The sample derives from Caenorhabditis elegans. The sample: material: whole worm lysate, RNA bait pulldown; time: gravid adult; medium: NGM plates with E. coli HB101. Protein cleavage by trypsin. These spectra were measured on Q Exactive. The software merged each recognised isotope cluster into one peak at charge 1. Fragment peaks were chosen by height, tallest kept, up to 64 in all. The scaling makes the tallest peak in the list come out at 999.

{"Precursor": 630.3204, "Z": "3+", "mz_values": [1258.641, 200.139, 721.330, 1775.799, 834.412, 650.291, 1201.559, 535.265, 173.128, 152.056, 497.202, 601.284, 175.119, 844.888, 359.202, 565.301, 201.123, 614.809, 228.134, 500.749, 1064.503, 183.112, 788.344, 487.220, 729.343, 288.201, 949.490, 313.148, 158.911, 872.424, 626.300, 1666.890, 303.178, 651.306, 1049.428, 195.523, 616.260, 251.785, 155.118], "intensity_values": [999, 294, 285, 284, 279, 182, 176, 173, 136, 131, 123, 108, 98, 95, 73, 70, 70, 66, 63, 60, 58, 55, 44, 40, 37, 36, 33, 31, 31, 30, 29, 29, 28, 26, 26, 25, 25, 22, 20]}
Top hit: NLPSQSESLVLADTMQR [high]
Mods: none | Elemental formula: C78H133N23O29S | Monoisotopic mass: 1887.9360 Da | Mass error: +1.8 ppm | Intensity explained: 33% | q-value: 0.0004 | Species: Caenorhabditis elegans | Measured neutral mass: 1887.939 Da | Order not fixed by the main ion series: N1-L2, P3-V10, T14-M15
Interpreted peaks: a2 = 200.139, y6 = 721.330, y7 = 834.412, y5 = 650.291, y4 = 535.265, y1 = 175.119, b2 = 228.134, internal PSQ = 313.148, y2 = 303.178, internal PSQSES = 616.260